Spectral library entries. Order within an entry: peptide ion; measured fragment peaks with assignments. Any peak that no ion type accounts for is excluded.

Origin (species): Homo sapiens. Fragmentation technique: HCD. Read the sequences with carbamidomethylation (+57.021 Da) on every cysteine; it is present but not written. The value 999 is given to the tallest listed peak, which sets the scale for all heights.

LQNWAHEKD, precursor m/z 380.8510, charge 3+
110.071:129 (immonium H)
134.044:111 (y_1)
159.091:406 (immonium W)
209.102:129 (int(AH))
225.122:138 (b_2-NH3)
240.133:262 (int(EK-H2O))
242.150:168 (b_2)
243.107:84 (int(QN))
249.096:38 (int(HE-H2O))
258.144:63 (int(EK))
262.138:180 (y_2)
264.623:94 (y_4^2+)
267.107:190 (int(HE))
273.134:238 (int(NW-CO))
301.129:117 (int(NW))
338.144:167 (int(AHE))
373.169:150 (y_3-H2O)
391.181:225 (y_3)
393.180:177 (y_6^2+)
395.199:38 (int(HEK))
441.691:186 (y_7-NH3^2+)
450.203:175 (y_7^2+)
466.238:139 (int(AHEK))
505.226:416 (y_8-H2O^2+)
505.719:999 (y_8-NH3^2+)
514.230:133 (y_8^2+)
524.223:71 (int(WAHE))
528.239:419 (y_4)
599.276:528 (y_5)
P(correct): 0.99

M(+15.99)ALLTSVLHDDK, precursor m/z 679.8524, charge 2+
110.071:367 (immonium H)
129.102:193 (y_1-H2O)
130.086:48 (y_1-NH3)
147.113:114 (y_1)
155.081:84 (b_2-CH4SO)
187.144:43 (int(LT-CO))
191.085:690 (a_2)
199.181:43 (int(LL-CO))
215.139:43 (int(LT))
219.080:999 (b_2)
223.155:135 (int(LH-CO))
227.175:48 (int(LL))
251.150:108 (int(LH))
253.093:121 (int(HD))
262.140:159 (y_2)
268.166:228 (b_3-CH4SO)
304.169:120 (a_3)
314.154:47 (b_3-H2O)
332.164:977 (b_3)
366.176:53 (int(LHD))
368.121:64 (int(HDD))
377.167:188 (y_3)
481.204:35 (int(LHDD))
496.215:92 (y_4-H2O)
514.225:544 (y_4)
627.309:309 (y_5)
647.855:43 (precursor-CH4SO^2+)
726.375:72 (y_6)
795.399:33 (y_7-H2O)
813.411:331 (y_7)
896.447:73 (y_8-H2O)
914.459:682 (y_8)
1009.530:71 (y_9-H2O)
1027.541:534 (y_9)
1140.625:235 (y_10)
1211.664:69 (y_11)
P(correct): 0.99